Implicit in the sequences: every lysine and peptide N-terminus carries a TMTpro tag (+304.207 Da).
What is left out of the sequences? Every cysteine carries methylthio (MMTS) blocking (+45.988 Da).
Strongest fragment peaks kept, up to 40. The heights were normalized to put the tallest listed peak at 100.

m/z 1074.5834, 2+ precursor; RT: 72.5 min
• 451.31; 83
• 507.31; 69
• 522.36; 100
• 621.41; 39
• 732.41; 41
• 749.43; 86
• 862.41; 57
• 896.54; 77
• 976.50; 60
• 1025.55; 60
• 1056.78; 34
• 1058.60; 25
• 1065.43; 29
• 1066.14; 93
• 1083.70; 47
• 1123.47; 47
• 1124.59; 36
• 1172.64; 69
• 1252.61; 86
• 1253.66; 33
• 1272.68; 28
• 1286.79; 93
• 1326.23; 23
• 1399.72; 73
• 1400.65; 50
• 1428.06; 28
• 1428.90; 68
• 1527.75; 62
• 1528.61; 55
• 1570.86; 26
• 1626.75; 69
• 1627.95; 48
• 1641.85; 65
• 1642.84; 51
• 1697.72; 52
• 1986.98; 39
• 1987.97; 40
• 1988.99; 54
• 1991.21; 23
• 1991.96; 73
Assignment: SDAGNLNFEFQVAK (0.99)
Precursor error: +0.7 ppm
Share of listed intensity explained: 71%
Cleavages seen: 10 of 13
Taxon: Homo sapiens
Assignments:
y1	451.31
b2	507.31
y2	522.36
y3	621.41
b5-NH3 or y4-NH3	732.41
y4	749.43
b6	862.41
y5	896.54
b7	976.50
y6	1025.55
precursor-H2O(2+)	1065.43
b8	1123.47
b8 iso1	1124.59
y7	1172.64
b9	1252.61
b9 iso1	1253.66
y8	1286.79
y9 or b10	1399.72
b11	1527.75
b11 iso1	1528.61
y11	1570.86
b12	1626.75
b12 iso1	1627.95
y12	1641.85
y12 iso1	1642.84
b13	1697.72

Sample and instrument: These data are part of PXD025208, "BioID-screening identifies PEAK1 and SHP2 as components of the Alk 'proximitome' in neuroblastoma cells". Sample source (organism): Homo sapiens. The digesting enzyme was trypsin. The peptide ions were fragmented by CID; the mass spectrometer was Orbitrap Fusion Lumos. Fragment m/z values are accurate only to about 0.5.